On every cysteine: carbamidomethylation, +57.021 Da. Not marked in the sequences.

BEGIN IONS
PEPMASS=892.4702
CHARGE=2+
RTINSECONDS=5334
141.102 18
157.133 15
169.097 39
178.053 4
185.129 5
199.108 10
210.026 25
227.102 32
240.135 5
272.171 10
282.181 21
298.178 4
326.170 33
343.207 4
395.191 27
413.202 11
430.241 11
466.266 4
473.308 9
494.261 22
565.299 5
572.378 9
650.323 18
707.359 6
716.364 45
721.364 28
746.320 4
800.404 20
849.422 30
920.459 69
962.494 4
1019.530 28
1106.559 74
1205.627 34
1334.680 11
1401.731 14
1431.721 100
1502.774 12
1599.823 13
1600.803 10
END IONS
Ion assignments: {"1431.721": "y14", "1106.559": "y11", "920.459": "y9", "716.364": "y14^2", "169.097": "internal PA", "1205.627": "y12", "326.170": "internal PEV", "227.102": "internal PE", "849.422": "y8", "721.364": "y7", "1019.530": "y10", "395.191": "internal PAPE", "494.261": "internal PAPEV", "282.181": "b3", "800.404": "y16^2", "141.102": "internal PA-CO", "650.323": "y6", "157.133": "a2", "1599.823": "y16", "1502.774": "y15", "430.241": "y4", "413.202": "internal PEVS", "1334.680": "y13", "272.171": "y2", "199.108": "internal PE-CO", "707.359": "y14-H2O^2", "185.129": "b2", "343.207": "y3"}
Candidate sequences:
1. ALPAPEVSVAQAGYSAPR, firm, 99%
PTMs: none | Formula: C79H126N22O25 | Calculated monoisotopic mass: 1782.9264 Da | Precursor error: -0.3 ppm | Bonds covered: 14 of 17 | From protein: Probable non-ribosomal peptide synthetase (PA2402, Q9I179) | Protein positions: 997-1014 | Organism: Pseudomonas aeruginosa

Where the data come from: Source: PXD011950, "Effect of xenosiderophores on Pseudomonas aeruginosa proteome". Derived from Pseudomonas aeruginosa PAO1. The sample: strain: PAO1; material: cell lysate; medium: iron-starvation medium. Proteins were subjected to digestion with trypsin. Acquisition was done on Q Exactive.